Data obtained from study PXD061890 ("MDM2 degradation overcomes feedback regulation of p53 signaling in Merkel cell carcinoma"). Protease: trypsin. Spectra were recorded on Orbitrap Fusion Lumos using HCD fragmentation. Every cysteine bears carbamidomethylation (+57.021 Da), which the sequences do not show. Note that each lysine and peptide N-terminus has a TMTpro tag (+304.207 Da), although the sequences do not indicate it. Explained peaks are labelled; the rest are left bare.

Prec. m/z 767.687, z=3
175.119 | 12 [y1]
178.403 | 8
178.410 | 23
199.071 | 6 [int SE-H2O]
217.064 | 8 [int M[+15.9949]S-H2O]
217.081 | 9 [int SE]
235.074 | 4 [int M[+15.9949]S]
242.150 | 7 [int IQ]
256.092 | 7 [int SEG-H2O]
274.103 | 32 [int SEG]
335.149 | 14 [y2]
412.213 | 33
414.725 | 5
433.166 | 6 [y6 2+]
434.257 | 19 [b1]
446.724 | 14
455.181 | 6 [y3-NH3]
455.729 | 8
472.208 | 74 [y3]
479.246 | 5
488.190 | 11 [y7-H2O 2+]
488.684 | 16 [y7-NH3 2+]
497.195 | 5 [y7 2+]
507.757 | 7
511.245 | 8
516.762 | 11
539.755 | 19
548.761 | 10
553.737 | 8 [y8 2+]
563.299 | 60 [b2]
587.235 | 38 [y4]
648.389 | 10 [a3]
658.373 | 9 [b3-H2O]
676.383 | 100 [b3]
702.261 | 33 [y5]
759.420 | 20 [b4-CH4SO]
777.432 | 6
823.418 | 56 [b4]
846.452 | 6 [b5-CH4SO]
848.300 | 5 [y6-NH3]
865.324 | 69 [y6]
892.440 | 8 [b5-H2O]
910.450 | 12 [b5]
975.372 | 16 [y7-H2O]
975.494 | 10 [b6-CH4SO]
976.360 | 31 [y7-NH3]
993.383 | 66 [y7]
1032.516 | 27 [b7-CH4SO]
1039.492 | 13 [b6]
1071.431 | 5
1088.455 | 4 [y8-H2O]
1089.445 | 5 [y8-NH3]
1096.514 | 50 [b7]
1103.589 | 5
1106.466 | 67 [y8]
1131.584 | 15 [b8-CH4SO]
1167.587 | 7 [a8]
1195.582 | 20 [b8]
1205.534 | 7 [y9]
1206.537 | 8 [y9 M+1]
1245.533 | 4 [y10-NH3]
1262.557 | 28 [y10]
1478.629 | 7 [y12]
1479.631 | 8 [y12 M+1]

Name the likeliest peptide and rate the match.
EELM[+15.9949]SEGVIQYDDHCR
Estimated confidence: near certain, 99%

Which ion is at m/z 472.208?
m/z 472.208 represents y3, namely the last 3 residues (HCR), charge 1+.

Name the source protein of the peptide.
Nucleosome-remodeling factor subunit BPTF (BPTF, Q12830), residues 379 to 394.